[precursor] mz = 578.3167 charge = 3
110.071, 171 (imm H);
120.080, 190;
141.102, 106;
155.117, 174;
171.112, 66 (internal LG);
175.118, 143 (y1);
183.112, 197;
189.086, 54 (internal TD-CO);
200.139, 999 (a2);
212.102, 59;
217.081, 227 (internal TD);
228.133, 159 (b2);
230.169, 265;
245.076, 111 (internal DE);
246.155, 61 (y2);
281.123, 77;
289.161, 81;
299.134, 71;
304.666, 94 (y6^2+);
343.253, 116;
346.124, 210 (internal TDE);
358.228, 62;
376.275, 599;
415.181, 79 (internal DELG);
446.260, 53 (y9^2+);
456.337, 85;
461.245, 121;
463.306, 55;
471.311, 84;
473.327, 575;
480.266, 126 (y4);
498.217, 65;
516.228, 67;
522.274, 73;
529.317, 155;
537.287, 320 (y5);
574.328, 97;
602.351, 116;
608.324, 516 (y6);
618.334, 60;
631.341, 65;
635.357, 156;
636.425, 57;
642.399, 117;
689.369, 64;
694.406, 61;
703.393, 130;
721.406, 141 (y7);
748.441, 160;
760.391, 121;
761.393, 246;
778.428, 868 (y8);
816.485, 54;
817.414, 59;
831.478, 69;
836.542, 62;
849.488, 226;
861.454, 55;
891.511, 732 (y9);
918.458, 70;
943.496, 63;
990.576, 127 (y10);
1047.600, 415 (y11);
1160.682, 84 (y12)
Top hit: NITDELGVLGIAGPHAR
P(correct): 99%
Other contenders: none found
Modified residues: none
Molecular formula: C75H125N23O24
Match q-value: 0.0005
Order taken from the database: N1-I2, T3-E5, P14-H15

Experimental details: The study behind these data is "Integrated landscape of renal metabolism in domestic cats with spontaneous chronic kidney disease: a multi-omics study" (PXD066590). The sample analysed here came from Felis catus. The sample: material: kidney cortex. Digestion protease: trypsin. Measurements were performed with Orbitrap Fusion Lumos as the instrument.